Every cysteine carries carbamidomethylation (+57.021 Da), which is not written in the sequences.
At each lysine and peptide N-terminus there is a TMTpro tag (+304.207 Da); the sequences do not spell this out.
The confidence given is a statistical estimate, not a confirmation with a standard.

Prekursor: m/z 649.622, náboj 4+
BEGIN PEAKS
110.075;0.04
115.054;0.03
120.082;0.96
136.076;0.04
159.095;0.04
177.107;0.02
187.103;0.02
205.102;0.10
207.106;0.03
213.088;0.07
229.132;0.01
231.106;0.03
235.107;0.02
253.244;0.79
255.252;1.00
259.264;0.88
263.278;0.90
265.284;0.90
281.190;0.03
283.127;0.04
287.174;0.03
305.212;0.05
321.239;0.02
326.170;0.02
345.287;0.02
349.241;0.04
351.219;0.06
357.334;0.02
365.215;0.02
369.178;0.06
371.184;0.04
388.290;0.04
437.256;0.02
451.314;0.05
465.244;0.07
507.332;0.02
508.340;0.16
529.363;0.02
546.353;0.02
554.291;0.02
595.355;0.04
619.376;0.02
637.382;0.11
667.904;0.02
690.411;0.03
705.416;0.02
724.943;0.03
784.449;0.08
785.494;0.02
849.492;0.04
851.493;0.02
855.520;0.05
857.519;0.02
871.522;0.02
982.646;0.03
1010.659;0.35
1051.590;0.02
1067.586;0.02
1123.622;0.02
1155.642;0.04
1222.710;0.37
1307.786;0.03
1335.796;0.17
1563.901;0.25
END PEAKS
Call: CLKPDLLDFTFEGK
How sure: near certain
PTMs: only the fixed ones | From protein: Aminopeptidase (Npepps, A0A8C2LKI6) | Position in protein: 67-80 | Organism: Cricetulus griseus | Termini: one end was not made by the enzyme | Residues whose order the peaks leave open: L2-D5, F9-T10
Explained peaks: 120.08 imm(F), 305.21 whole tag, 326.17 PDL internal, 451.31 y1, 465.24 b1, 508.34 y2, 619.38 y3-H2O, 637.38 y3, 724.94 b7^2, 784.45 y4, 1222.71 b5, 1335.80 b6, 1563.90 b8

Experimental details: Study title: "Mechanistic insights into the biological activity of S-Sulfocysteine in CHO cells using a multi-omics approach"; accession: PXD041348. Sampled organism(s): Cricetulus griseus. Experimental condition: run type: fraction series; strain: CHO-K1 GS; material: cells; extract: tryptic peptides, high pH reversed-phase fraction; fraction: fraction 4. The peptides come from proteins digested with trypsin. The mass spectrometer used for acquisition was timsTOF Pro.